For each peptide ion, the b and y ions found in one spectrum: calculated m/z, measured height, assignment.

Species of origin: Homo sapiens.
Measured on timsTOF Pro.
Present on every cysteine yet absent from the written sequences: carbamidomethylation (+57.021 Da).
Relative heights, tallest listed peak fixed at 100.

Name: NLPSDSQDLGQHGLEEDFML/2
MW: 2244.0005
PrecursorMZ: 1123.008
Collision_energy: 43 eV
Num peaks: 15
228.13 69 b2
263.14 69 y2
410.21 26 y3
412.22 62 b4
525.24 57 y4
527.25 51 b5
614.28 74 b6
654.28 32 y5
783.32 100 y6
857.36 32 b8
1155.53 42 b11
1275.57 31 y11
1388.65 62 y12
1462.69 31 b14
1503.68 52 y13

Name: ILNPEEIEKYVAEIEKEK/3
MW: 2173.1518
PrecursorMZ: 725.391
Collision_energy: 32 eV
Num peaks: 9
227.18 75 b2
341.22 100 b3
404.25 39 y3
533.29 56 y4
739.91 78 y12 2+
846.46 73 y7
917.48 92 y15 2+
945.53 17 y8
974.50 78 y16 2+

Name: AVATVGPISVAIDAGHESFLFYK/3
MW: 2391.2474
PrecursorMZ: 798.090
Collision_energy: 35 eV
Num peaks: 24
171.11 70 b2
242.15 47 b3
343.20 58 b4
359.20 45 y5 2+
442.27 41 b5
535.77 67 y8 2+
564.28 27 y9 2+
596.34 18 b7
657.31 79 y11 2+
796.46 17 b9
842.42 59 y15 2+
898.96 35 y16 2+
947.49 25 y17 2+
968.51 35 b20 2+
976.00 100 y18 2+
1025.54 23 y19 2+
1042.05 10 b21 2+
1070.53 8 y8
1076.06 61 y20 2+
1111.58 43 y21 2+
1127.55 50 y9
1313.62 20 y11
1426.70 11 y12
1459.79 19 b16

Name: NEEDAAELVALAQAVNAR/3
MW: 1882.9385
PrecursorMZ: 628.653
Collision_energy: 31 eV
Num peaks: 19
244.09 48 b2
329.69 55 y6 2+
360.20 33 y3
373.14 35 b3
459.27 56 y4
530.30 58 y5
559.20 36 b5
630.24 44 b6
658.36 66 y6
729.40 100 y7
759.28 34 b7
842.48 19 y8
872.36 55 b8
913.52 41 y9
971.43 18 b9
1012.59 47 y10
1042.47 18 b10
1125.67 36 y11
1226.59 19 b12

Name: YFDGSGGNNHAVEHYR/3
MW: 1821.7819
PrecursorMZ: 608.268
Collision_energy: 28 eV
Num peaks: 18
311.14 30 b2
338.18 12 y2
456.23 34 y7 2+
475.24 29 y3
598.78 25 y10 2+
604.28 43 y4
627.29 63 y11 2+
670.81 47 y12 2+
699.32 100 y13 2+
703.35 15 y5
756.83 90 y14 2+
774.39 26 y6
830.37 44 y15 2+
911.45 30 y7
912.35 42 b9
1025.49 18 y8
1139.53 5 y9
1485.61 20 b14

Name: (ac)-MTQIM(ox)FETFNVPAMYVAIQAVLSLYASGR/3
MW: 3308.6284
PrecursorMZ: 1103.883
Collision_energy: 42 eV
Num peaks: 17
319.17 46 y3
390.21 77 y4
553.27 53 y5
582.82 65 y11 2+
666.36 51 y6
724.42 98 y14 2+
753.39 100 y7
866.47 41 y8
955.51 68 y18 2+
965.54 9 y9
1036.58 62 y10
1040.44 22 b8
1164.64 58 y11
1277.72 29 y12
1348.76 48 y13
1447.83 23 y14
1610.89 44 y15

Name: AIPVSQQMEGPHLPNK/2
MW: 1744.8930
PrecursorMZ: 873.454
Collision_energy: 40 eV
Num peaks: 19
261.16 74 y2
358.21 100 y3
468.28 69 b5
471.29 36 y4
608.35 28 y5
705.40 12 y6
724.40 41 b7
762.43 12 y7
855.44 54 b8
891.47 10 y8
984.48 27 b9
1022.51 23 y9
1150.57 38 y10
1275.61 33 b12
1278.63 10 y11
1365.66 11 y12
1388.70 22 b13
1464.73 10 y13
1561.78 12 y14

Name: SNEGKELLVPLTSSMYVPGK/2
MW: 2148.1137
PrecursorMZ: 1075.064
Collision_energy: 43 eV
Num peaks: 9
301.19 70 y3
331.12 21 b3
388.15 100 b4
645.28 36 b6
868.42 9 y8
871.45 37 b8
970.52 37 b9
1179.61 64 y11
1391.76 24 y13

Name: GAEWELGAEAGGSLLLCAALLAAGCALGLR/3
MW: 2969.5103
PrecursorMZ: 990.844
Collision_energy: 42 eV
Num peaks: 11
345.22 33 y3
501.28 56 y10 2+
686.31 59 b6
746.40 12 y7
817.43 67 y8
888.47 100 y9
943.42 40 b9
1001.56 27 y10
1014.45 73 b10
1014.56 75 y21 2+
1114.64 13 y11

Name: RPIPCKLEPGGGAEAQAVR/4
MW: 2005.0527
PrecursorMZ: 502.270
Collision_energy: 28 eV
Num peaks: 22
274.19 50 y2
345.22 36 y3
367.25 72 b3
433.26 44 b7 2+
473.28 91 y4
497.78 100 b8 2+
544.32 80 y5
603.33 30 b11 2+
624.33 15 b5
631.84 59 b12 2+
667.36 49 b13 2+
673.36 28 y6
731.88 26 b14 2+
744.40 17 y7
767.40 15 b15 2+
801.42 40 y8
915.46 16 y10
916.48 20 b18 2+
994.55 20 b8
1091.60 20 b9
1148.62 7 b10
1205.65 16 b11

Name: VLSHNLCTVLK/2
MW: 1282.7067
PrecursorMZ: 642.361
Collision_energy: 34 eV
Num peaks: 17
213.16 71 b2
260.20 30 y2
359.27 89 y3
437.25 100 b4
460.31 30 y4
551.29 18 b5
620.34 53 y5
664.38 39 b6
733.43 24 y6
824.41 61 b7
847.47 65 y7
925.46 44 b8
984.53 11 y8
1024.52 8 b9
1071.56 35 y9
1137.61 23 b10
1184.65 9 y10

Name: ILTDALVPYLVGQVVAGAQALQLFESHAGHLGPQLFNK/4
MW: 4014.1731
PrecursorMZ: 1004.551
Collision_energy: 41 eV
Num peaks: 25
402.22 49 y7 2+
408.22 9 y3
514.29 32 b5
627.37 79 b6
726.44 100 b7
803.44 24 y7
841.43 7 y15 2+
962.00 25 y17 2+
986.56 41 b9
1018.54 59 y18 2+
1054.06 36 y19 2+
1099.64 16 b10
1110.61 18 y10
1118.09 34 y20 2+
1182.12 61 y22 2+
1198.71 44 b11
1217.63 39 y23 2+
1267.17 61 y24 2+
1316.70 48 y25 2+
1380.73 38 y26 2+
1383.79 8 b13
1409.24 21 y27 2+
1458.78 41 y28 2+
1482.86 41 b14
1645.38 39 y31 2+

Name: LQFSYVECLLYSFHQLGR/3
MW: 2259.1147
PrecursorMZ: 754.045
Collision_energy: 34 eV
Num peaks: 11
473.28 49 y4
504.26 87 y8 2+
697.36 91 y11 2+
757.41 82 y6
761.88 76 y12 2+
811.41 96 y13 2+
892.94 45 y14 2+
936.46 44 y15 2+
1007.51 44 y8
1009.99 100 y16 2+
1120.59 71 y9